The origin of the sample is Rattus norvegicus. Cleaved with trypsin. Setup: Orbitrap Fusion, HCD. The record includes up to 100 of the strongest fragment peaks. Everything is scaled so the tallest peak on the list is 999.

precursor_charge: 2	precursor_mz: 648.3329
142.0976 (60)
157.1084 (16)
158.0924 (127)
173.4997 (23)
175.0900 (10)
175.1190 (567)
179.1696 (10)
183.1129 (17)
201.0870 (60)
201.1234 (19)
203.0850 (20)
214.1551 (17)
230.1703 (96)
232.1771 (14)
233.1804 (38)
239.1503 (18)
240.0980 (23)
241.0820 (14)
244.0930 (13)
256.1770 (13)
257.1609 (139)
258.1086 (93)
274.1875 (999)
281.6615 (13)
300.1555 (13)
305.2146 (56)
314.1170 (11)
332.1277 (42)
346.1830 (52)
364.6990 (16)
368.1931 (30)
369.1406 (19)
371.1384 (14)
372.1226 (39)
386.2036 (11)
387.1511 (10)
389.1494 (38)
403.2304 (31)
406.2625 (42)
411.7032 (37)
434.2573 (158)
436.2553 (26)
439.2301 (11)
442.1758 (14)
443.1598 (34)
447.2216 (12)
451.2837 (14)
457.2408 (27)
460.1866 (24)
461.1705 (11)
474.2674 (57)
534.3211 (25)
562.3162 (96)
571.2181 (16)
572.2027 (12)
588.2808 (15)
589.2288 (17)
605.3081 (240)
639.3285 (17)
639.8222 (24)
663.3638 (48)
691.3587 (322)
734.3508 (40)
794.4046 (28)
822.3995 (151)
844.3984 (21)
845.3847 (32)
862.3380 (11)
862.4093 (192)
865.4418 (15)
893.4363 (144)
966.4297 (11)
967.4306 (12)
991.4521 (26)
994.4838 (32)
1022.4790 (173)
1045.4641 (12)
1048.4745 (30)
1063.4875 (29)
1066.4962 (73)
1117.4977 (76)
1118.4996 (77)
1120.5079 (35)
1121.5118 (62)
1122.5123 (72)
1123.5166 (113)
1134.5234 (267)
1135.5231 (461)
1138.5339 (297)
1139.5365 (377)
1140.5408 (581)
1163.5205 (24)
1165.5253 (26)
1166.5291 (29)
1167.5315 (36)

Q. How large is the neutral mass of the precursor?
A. 1294.651 Da = 2 × (m/z − 1.00728).

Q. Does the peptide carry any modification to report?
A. Yes. Mods: a TMTpro tag on the N-terminus.

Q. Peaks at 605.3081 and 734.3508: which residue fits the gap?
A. Observed 129.0427, residue mass 129.0426, matched to glutamate (E).

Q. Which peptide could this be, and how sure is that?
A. [TMTpro]-EQEMAEVR, confident, 99%

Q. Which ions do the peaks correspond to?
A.
274.19: y2
175.12: y1
691.36: b3
605.31: y5
862.41: y7
1022.48: b6
434.26: b1
822.40: b4
893.44: b5
257.16: y2-NH3
158.09: y1-NH3
562.32: b2
258.11: internal-QE
201.09: internal-AE
474.27: y4
305.21: cleaved tag
663.36: a3
406.26: a1
332.13: internal-EMA
734.35: y6
389.15: internal-QEM
994.48: a6
845.38: y7-NH3
403.23: y3
794.40: a4
457.24: y4-NH3
534.32: a2
460.19: internal-QEMA
639.82: prec-NH3++
240.10: internal-QE-H2O
844.40: y7-H2O
203.09: internal-MA
639.33: prec-H2O++
157.11: y1-H2O
588.28: y5-NH3
865.44: a5
371.14: internal-QEM-H2O
256.18: y2-H2O
300.16: internal-AEV
386.20: y3-NH3
461.17: internal-EMAE
314.12: internal-EMA-H2O
175.09: internal-MA-CO

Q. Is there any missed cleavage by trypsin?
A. None present.

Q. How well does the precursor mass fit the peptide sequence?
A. Since the calculated m/z is 648.3329, the error works out to 0.0 ppm.

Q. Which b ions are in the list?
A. b1, b2, b3, b4, b5 and b6.

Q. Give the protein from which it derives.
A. Lamin B2 (Lmnb2, D3ZLC1), residues 353 to 360.